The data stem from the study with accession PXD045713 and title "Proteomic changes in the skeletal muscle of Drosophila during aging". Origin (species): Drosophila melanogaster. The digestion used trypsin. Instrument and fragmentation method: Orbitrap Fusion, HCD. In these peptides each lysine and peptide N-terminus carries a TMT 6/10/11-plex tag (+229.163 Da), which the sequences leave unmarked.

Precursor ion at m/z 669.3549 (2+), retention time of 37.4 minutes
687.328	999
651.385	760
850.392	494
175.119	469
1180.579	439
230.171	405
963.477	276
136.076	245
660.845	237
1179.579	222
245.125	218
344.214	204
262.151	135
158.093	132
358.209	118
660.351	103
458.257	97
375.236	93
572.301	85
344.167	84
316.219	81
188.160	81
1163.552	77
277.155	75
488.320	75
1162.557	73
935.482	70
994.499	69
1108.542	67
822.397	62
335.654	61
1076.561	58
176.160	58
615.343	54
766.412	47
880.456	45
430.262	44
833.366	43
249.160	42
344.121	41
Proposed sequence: NNNDYLLSR
Posterior probability: 0.99
Molecular formula: C54[13C]4H93N16[15N]O19
Monoisotopic mass: 1336.6938 Da
Explained intensity: 83%
Bonds covered: 8 of 8
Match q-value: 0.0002
Observed mass: 1336.695 Da
Peak assignments: b4 at 687.328, y5 at 651.385, b5 at 850.392, y1 at 175.119, whole tag at 230.171, b6 at 963.477, imm Y at 136.076, parent-NH3²⁺ at 660.845, y2-NH3 at 245.125, b1 at 344.214, y2 at 262.151, y1-NH3 at 158.093, y3-NH3 at 358.209, parent-H2O²⁺ at 660.351, b2 at 458.257, y3 at 375.236, b3 at 572.301, a1 at 316.219, internal YL at 277.155, y4 at 488.320, a6 at 935.482, y8 at 994.499, a5 at 822.397, b7 at 1076.561, y6 at 766.412, y7 at 880.456, a2 at 430.262, b5-NH3 at 833.366, internal YL-CO at 249.160, internal NND at 344.121